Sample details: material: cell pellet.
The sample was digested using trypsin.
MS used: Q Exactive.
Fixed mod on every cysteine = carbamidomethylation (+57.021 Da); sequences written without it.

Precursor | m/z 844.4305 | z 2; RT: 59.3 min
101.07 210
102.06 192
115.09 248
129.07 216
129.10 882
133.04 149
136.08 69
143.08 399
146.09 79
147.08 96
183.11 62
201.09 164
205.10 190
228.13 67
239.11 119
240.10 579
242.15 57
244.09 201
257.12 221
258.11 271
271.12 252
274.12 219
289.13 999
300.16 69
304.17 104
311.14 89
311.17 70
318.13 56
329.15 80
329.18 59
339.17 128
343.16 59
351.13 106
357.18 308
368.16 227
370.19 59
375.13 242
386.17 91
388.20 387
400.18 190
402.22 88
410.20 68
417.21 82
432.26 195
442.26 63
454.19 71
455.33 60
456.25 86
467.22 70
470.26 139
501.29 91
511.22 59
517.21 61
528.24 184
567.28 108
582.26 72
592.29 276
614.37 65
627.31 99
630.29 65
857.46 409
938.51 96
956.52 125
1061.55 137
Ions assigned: 143.08: b2, 592.29: y4, 115.09: a2, 101.07: immonium Q, 432.26: y3, 102.06: immonium E, 400.18: b4, 205.10: y1, 528.24: b5, 133.04: immonium C(cam), 1061.55: y9, 304.17: y2, 627.31: b6, 511.22: b5-17
Top candidate: AAEQQVGGELICKVW
Estimated probability: 99%
Modified residues: only the fixed ones
Error: +3.9 ppm
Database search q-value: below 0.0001
Neutral mass: 1686.846 Da